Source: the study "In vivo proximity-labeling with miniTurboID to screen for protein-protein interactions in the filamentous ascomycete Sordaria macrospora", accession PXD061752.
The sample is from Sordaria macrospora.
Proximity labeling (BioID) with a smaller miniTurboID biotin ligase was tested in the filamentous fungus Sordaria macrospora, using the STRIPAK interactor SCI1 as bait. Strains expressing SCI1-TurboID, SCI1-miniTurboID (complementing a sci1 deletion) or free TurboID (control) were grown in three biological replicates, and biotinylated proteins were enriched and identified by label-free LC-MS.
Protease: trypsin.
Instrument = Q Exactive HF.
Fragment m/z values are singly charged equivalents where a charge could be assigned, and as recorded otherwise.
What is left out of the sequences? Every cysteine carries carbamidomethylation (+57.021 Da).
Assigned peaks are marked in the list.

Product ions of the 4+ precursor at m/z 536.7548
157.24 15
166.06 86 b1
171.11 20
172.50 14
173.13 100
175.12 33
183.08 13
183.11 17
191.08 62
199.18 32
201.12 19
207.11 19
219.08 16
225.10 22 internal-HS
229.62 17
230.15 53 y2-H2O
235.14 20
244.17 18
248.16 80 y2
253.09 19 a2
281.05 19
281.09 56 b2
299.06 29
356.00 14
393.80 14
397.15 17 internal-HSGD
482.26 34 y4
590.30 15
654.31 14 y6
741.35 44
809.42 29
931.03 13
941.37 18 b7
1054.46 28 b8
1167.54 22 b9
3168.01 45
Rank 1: (fo)-HDYRPEDLIVHSGDYATK (confidence 85%)
Modifications: formylation on the N-terminus | Chemical formula: C94H138N26O32 | Calculated monoisotopic mass: 2142.9970 Da | Mass error: -3.2 ppm | Explained intensity: 41% | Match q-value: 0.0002 | Protein's organism: Sordaria macrospora | Neutral mass: 2142.990 Da